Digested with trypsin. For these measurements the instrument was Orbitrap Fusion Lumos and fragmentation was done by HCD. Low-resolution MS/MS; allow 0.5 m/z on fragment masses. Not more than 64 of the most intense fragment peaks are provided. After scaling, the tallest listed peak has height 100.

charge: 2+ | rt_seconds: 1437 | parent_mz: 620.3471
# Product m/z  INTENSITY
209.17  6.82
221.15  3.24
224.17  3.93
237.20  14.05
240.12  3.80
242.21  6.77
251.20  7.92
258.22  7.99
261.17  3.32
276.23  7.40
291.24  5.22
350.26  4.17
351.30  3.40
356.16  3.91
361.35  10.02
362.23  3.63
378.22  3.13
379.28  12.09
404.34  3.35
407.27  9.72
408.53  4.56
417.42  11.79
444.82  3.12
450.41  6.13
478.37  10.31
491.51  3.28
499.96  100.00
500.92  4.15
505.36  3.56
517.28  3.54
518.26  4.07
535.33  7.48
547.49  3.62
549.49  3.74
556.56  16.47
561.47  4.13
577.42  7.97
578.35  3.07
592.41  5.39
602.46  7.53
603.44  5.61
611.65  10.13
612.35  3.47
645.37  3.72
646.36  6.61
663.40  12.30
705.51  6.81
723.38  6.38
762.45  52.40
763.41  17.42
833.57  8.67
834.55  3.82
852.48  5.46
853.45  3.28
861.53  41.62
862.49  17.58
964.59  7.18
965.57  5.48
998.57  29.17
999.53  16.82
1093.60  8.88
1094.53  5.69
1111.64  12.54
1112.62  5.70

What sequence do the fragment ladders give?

For the precursor at m/z 620.3471 in charge state 2+, the neutral mass is 1238.680 Da.

Beginning at water plus a proton (19.018), read the y ions from the C-terminus:
y2 276.23: +257.21 = a gap that may be A + W, or C(+57.02) + P, or E + K/Q, or R + T (this step gives no order)
y3 407.27: +131.04 = M
y4 535.33: +128.06 = K/Q
y5 663.40: +128.07 = K/Q
y6 762.45: +99.05 = V
y7 861.53: +99.08 = V
y8 998.57: +137.04 = H
y9 1111.64: +113.07 = L/I
The last y ion falls 128.05 short of MH+, which corresponds to K/Q

b series read N-terminus first; origin at a proton (1.007):
b2 242.21: +241.20 = a gap that may be K/Q + L/I (this step gives no order)
b3 379.28: +137.07 = H
b4 478.37: +99.09 = V
b5 577.42: +99.05 = V
b6 705.51: +128.09 = K/Q
b7 833.57: +128.06 = K/Q
b8 964.59: +131.02 = M
b9 1093.60: +129.01 = E
Interval from the last b ion to the full peptide (MH+ less H2O): 128.08 = K/Q

Calculated mass 1238.681 Da; matched peptide KLHVVQQMEK. The mass differences alone cannot distinguish L from I or K from Q.

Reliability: 0.99
Ions assigned:
ion	m/z
y2	276.23
y3	407.27
y4	535.33
y5	663.40
y6	762.45
y7	861.53
y8	998.57
y8 2+	499.96
y9	1111.64
y9 2+	556.56
b2	242.21
b3	379.28
b4	478.37
b5	577.42
b6	705.51
b7	833.57
b7 2+	417.42
b8	964.59
b9	1093.60
y2-H2O	258.22
y4-H2O	517.28
y4-NH3	518.26
y5-H2O	645.37
y5-NH3	646.36
b2-H2O	224.17
b3-H2O	361.35
a4	450.41
a5	549.49
p-H2O 2+	611.65
b5 isotope	578.35
y6 isotope	763.41
b7 isotope	834.55
y7 isotope	862.49
b8 isotope	965.57
y8 isotope	999.53
y9 isotope	1112.62